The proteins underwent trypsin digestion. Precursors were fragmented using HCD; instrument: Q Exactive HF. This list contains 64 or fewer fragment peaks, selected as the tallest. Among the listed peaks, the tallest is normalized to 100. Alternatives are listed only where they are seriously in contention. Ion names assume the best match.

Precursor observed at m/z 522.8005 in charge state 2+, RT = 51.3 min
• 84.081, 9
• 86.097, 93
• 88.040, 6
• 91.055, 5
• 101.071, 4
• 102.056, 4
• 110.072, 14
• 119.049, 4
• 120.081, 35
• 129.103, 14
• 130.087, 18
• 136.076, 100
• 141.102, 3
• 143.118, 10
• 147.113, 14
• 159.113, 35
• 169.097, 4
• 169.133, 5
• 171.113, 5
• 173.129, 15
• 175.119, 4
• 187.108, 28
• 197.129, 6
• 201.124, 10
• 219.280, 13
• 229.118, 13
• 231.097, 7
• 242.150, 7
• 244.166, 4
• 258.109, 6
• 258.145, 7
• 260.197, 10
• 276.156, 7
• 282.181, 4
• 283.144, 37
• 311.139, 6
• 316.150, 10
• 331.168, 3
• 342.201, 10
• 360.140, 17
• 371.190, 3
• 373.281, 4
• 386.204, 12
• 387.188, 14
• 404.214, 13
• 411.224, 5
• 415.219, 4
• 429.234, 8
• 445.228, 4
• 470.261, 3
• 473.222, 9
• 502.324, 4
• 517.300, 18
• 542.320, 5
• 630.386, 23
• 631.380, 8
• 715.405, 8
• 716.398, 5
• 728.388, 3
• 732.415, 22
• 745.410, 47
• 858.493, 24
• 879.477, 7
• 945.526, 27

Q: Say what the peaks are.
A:
ion	m/z
y1	147.113
y2	276.156
y3	404.214
y4	517.300
y5	630.386
y6	745.410
y7	858.493
y8	945.526
b2	187.108
b4	415.219
y1-H2O	129.103
y1-NH3	130.087
y2-H2O	258.145
y3-H2O	386.204
y3-NH3	387.188
y6-NH3	728.388
b2-H2O	169.097
b3-H2O	282.181
a2	159.113
SI-CO internal	173.129
SI internal	201.124
ID internal	229.118
LQ internal	242.150
QE internal	258.109
SID internal	316.150
IDL internal	342.201
LQE internal	371.190
SIDL internal	429.234
DLLQ internal	470.261
immonium K-NH3	84.081
immonium L/I	86.097
immonium D	88.040
immonium Q	101.071
immonium E	102.056

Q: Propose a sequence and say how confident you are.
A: VSIDLLQEK
Posterior probability: 99%